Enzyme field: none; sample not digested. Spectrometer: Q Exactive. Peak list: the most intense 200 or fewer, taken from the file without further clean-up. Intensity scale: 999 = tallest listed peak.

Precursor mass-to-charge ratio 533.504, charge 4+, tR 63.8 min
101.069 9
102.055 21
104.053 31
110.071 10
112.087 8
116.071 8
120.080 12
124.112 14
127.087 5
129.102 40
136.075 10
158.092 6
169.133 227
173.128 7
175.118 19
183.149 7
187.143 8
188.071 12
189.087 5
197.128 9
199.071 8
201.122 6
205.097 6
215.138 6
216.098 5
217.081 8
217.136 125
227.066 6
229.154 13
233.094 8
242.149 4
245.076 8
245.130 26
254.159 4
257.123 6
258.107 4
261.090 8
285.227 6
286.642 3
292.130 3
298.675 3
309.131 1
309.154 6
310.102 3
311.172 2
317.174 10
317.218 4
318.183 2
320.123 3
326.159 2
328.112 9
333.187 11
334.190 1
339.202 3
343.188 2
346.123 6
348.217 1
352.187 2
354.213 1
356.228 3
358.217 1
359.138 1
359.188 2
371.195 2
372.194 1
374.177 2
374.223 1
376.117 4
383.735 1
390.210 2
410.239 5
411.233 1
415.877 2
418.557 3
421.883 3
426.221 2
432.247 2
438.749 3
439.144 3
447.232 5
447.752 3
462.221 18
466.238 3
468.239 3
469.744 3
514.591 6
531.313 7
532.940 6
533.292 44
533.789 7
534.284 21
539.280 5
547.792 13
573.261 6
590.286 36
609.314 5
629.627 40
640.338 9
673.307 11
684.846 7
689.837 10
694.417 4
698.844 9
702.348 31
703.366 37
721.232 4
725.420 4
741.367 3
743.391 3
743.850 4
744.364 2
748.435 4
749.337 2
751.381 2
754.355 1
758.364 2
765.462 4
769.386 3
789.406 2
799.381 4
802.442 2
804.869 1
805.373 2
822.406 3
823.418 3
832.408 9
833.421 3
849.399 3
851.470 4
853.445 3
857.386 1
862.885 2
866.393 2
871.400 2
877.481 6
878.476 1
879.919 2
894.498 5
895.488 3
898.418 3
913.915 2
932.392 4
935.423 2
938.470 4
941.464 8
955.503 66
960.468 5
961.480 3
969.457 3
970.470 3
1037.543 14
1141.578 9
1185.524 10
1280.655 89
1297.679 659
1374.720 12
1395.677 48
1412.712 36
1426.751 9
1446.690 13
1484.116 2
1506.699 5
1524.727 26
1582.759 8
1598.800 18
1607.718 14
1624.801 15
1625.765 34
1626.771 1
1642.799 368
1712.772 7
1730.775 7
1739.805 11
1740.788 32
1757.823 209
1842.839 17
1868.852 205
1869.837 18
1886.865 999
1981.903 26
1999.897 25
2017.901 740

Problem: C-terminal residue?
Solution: Arginine (R)

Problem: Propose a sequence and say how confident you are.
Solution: {"LMEDTEDWRPRPGTGQSR": "confident, 99%"}

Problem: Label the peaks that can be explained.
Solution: 1886.865 = y16, 2017.901 = y17, 1297.679 = y11, 1642.799 = y14, 1757.823 = y15, 1868.852 = y16-H2O, 217.136 = a2, 1280.655 = y11-NH3, 955.503 = y9, 1395.677 = y12-NH3, 629.627 = y16^3, 1412.712 = y12, 1625.765 = y14-NH3, 1740.788 = y15-NH3, 702.348 = y7, 104.053 = imm(M), 245.130 = b2, 1524.727 = y13-NH3, 1999.897 = y17-H2O, 102.055 = imm(E), 175.118 = y1, 547.792 = y10-NH3^2, 673.307 = y17^3, 1739.805 = y15-H2O, 101.069 = imm(Q), 328.112 = int. EDT-H2O, 640.338 = y11-H2O^2, 233.094 = int. ME-CO, 112.087 = imm(R-NH3), 217.081 = int. DT, 261.090 = int. ME, 245.076 = int. ED, 199.071 = int. DT-H2O, 514.591 = y13^3, 227.066 = int. ED-H2O, 346.123 = int. EDT, 158.092 = y1-NH3, 189.087 = int. DT-CO, 216.098 = int. QS, 447.232 = y4, 376.117 = int. MED, 938.470 = y9-NH3, 254.159 = int. RP, 469.744 = y9-NH3^2, 871.400 = b15^2, 935.423 = b16^2, 390.210 = y3, 374.177 = b3, 862.885 = b15-NH3^2, 343.188 = int. WR, 372.194 = y3-H2O, 1626.771 = y14-NH3 M+1